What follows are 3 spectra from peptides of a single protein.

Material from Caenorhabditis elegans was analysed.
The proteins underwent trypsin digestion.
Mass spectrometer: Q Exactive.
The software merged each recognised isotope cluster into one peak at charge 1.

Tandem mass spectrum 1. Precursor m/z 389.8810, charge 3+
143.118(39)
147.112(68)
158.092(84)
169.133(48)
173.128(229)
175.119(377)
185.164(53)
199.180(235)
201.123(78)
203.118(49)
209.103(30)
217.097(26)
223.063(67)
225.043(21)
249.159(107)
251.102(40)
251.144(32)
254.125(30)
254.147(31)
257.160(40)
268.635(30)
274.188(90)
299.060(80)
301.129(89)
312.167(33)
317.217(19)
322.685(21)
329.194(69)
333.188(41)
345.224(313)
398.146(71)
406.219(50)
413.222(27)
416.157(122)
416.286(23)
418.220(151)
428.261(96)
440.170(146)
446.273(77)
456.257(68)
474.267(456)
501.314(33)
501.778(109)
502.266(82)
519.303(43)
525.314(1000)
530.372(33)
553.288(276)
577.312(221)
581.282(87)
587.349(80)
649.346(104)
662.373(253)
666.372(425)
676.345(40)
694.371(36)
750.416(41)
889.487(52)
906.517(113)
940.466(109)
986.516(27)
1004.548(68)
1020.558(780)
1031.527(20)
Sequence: FNRYLEAVR
Posterior probability: 0.99
Annotated peaks:
143.118(39) <n/a>
147.112(68) <n/a>
158.092(84) <y1-NH3>
169.133(48) <n/a>
173.128(229) <n/a>
175.119(377) <y1>
185.164(53) <n/a>
199.180(235) <n/a>
201.123(78) <n/a>
203.118(49) <n/a>
209.103(30) <n/a>
217.097(26) <n/a>
223.063(67) <n/a>
225.043(21) <n/a>
249.159(107) <n/a>
251.102(40) <n/a>
251.144(32) <n/a>
254.125(30) <n/a>
254.147(31) <n/a>
257.160(40) <y2-NH3>
268.635(30) <n/a>
274.188(90) <y2>
299.060(80) <n/a>
301.129(89) <n/a>
312.167(33) <n/a>
317.217(19) <n/a>
322.685(21) <n/a>
329.194(69) <n/a>
333.188(41) <n/a>
345.224(313) <y3>
398.146(71) <n/a>
406.219(50) <n/a>
413.222(27) <n/a>
416.157(122) <n/a>
416.286(23) <n/a>
418.220(151) <b3>
428.261(96) <n/a>
440.170(146) <n/a>
446.273(77) <n/a>
456.257(68) <y4-H2O>
474.267(456) <y4>
501.314(33) <n/a>
501.778(109) <y8-H2O^2>
502.266(82) <y8-NH3^2>
519.303(43) <n/a>
525.314(1000) <n/a>
530.372(33) <n/a>
553.288(276) <a4>
577.312(221) <n/a>
581.282(87) <b4>
587.349(80) <y5>
649.346(104) <n/a>
662.373(253) <n/a>
666.372(425) <a5>
676.345(40) <n/a>
694.371(36) <b5>
750.416(41) <y6>
889.487(52) <y7-NH3>
906.517(113) <y7>
940.466(109) <n/a>
986.516(27) <n/a>
1004.548(68) <n/a>
1020.558(780) <y8>
1031.527(20) <n/a>

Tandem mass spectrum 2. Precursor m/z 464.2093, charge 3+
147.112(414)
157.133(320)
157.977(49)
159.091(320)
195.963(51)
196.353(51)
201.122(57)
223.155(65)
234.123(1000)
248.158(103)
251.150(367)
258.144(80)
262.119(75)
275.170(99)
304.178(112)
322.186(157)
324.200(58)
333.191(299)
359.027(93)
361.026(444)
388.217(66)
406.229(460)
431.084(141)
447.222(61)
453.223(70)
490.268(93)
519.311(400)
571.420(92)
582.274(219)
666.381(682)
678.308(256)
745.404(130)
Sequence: HLAMEMSEEWK
Posterior probability: 0.99
Annotated peaks:
147.112(414) <y1>
157.133(320) <n/a>
157.977(49) <n/a>
159.091(320) <immonium W>
195.963(51) <n/a>
196.353(51) <n/a>
201.122(57) <n/a>
223.155(65) <a2>
234.123(1000) <n/a>
248.158(103) <n/a>
251.150(367) <b2>
258.144(80) <n/a>
262.119(75) <n/a>
275.170(99) <n/a>
304.178(112) <b3-H2O>
322.186(157) <b3>
324.200(58) <n/a>
333.191(299) <y2>
359.027(93) <n/a>
361.026(444) <n/a>
388.217(66) <n/a>
406.229(460) <n/a>
431.084(141) <n/a>
447.222(61) <n/a>
453.223(70) <b4>
490.268(93) <n/a>
519.311(400) <n/a>
571.420(92) <n/a>
582.274(219) <b5>
666.381(682) <n/a>
678.308(256) <y5>
745.404(130) <n/a>

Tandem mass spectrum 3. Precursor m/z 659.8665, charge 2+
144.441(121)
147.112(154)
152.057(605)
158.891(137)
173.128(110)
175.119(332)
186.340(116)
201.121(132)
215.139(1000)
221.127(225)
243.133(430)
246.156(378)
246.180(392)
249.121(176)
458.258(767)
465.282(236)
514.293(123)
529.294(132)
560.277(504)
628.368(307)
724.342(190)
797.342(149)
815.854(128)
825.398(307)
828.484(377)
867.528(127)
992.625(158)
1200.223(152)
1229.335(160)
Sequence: EIFTSIVAPDVK
Posterior probability: 0.99
Annotated peaks:
144.441(121) <n/a>
147.112(154) <y1>
152.057(605) <n/a>
158.891(137) <n/a>
173.128(110) <internal SI-CO>
175.119(332) <n/a>
186.340(116) <n/a>
201.121(132) <internal SI>
215.139(1000) <a2>
221.127(225) <internal FT-CO>
243.133(430) <b2>
246.156(378) <n/a>
246.180(392) <y2>
249.121(176) <internal FT>
458.258(767) <y4>
465.282(236) <n/a>
514.293(123) <n/a>
529.294(132) <y5>
560.277(504) <b5-H2O>
628.368(307) <y6>
724.342(190) <n/a>
797.342(149) <n/a>
815.854(128) <n/a>
825.398(307) <n/a>
828.484(377) <y8>
867.528(127) <n/a>
992.625(158) <n/a>
1200.223(152) <n/a>
1229.335(160) <n/a>

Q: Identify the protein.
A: 26S proteasome non-ATPase regulatory subunit 2 (rpn-1, Q9GZH5).

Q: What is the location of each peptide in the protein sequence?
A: EIFTSIVAPDVK (96-107), HLAMEMSEEWK (149-159), FNRYLEAVR (246-254).

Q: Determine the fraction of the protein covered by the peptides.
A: They cover 3% of the protein, 32 of its 981 residues.